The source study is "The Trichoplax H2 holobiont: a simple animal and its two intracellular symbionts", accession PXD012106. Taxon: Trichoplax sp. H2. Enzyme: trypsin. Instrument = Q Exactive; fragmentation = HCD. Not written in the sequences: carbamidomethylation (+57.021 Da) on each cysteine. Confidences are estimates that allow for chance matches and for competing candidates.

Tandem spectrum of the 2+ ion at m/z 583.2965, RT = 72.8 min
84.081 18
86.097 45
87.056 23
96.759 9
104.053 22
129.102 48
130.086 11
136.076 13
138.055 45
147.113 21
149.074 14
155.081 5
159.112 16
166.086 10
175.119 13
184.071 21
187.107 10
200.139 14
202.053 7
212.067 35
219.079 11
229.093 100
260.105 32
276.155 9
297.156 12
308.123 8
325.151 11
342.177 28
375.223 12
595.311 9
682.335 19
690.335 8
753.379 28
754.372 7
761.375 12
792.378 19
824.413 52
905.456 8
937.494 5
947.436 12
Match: NNIAASGYVEK, 0.99
Chemical formula: C50H80N14O18
Monoisotopic mass: 1164.5775 Da
Precursor mass error: +0.8 ppm
Explained intensity: 62%
From protein: ATP synthase subunit d, mitochondrial (TRIADDRAFT_36784, B3SCZ7)
Location: 57-67
Observed mass: 1164.578 Da
Order not shown by the fragments: G7-Y8
Matched peaks:
84.081 18 imm. K-17
86.097 45 imm. L/I
87.056 23 a1
96.759 9 unassigned
104.053 22 unassigned
129.102 48 y1-18
130.086 11 y1-17
136.076 13 imm. Y
138.055 45 unassigned
147.113 21 y1
149.074 14 unassigned
155.081 5 unassigned
159.112 16 unassigned
166.086 10 unassigned
175.119 13 unassigned
184.071 21 unassigned
187.107 10 unassigned
200.139 14 unassigned
202.053 7 unassigned
212.067 35 b2-17
219.079 11 unassigned
229.093 100 b2
260.105 32 unassigned
276.155 9 y2
297.156 12 unassigned
308.123 8 int SGY
325.151 11 b3-17
342.177 28 b3
375.223 12 y3
595.311 9 y5
682.335 19 y6
690.335 8 unassigned
753.379 28 y7
754.372 7 unassigned
761.375 12 unassigned
792.378 19 unassigned
824.413 52 y8
905.456 8 unassigned
937.494 5 y9
947.436 12 unassigned